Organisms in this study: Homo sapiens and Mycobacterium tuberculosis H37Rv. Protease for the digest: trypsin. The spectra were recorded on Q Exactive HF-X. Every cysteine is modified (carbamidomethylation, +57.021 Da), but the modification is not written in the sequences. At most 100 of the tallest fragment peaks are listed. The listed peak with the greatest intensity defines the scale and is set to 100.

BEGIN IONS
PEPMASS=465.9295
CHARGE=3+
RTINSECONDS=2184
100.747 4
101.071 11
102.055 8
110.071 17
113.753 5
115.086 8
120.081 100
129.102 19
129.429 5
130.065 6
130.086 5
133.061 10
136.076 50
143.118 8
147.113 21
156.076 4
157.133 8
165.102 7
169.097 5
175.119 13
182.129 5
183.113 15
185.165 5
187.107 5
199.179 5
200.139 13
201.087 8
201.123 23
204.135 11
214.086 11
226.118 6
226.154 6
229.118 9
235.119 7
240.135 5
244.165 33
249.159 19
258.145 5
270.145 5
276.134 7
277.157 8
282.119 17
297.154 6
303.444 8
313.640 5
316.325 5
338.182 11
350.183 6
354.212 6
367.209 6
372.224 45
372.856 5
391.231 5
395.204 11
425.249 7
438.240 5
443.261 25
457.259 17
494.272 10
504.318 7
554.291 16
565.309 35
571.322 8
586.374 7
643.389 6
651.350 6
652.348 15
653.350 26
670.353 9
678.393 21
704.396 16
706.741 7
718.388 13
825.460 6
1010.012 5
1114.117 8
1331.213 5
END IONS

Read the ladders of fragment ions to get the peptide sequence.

The precursor ion (m/z 465.9295, charge 3+) has a neutral mass of 1394.767 Da.

From the C-terminus, the y series, with water plus one proton (19.018) as its origin:
y1 147.113: +128.095 = K
y2 204.135: +57.022 = G
y4 372.224: +168.089 = possibly A + P
y5 443.261: +71.037 = A
y6 571.322: +128.061 = Q
y7 718.388: +147.066 = F
Difference between MH+ and the last y ion: 677.39 = an open gap

b series (read from the N-terminus; start 1.007, a proton):
b ion 282.119: +281.112 = an open gap
b ion 395.204: +113.085 = L/I
b ion 494.272: +99.068 = V
b ion 565.309: +71.037 = A
b ion 678.393: +113.084 = L/I
b ion 825.460: +147.067 = F

Putting the steps together: <281.112>LVALFQA<168.089>GK. This is not a full sequence. Read L as L or I.

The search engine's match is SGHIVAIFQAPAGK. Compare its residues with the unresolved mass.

SGH weighs 281.112, for the gap of 281.112.
PA weighs 168.090, for the gap of 168.089.
Peptide mass: 1394.767 Da (calculated).

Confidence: almost certain, 99%
Fragment matches: 101.07: imm. Q | 110.07: imm. H | 120.08: imm. F | 129.10: y1-H2O | 130.09: y1-NH3 | 147.11: y1 | 187.11: y2-NH3 | 204.14: y2 | 226.12: internal-PAG | 240.14: internal-APA | 258.15: y3-NH3 | 282.12: b3 | 297.15: internal-QAP | 354.21: y4-H2O | 367.21: a4 | 372.22: y4 | 395.20: b4 | 443.26: y5 | 494.27: b5 | 554.29: y6-NH3 | 565.31: b6 | 571.32: y6 | 678.39: b7 | 718.39: y7 | 825.46: b8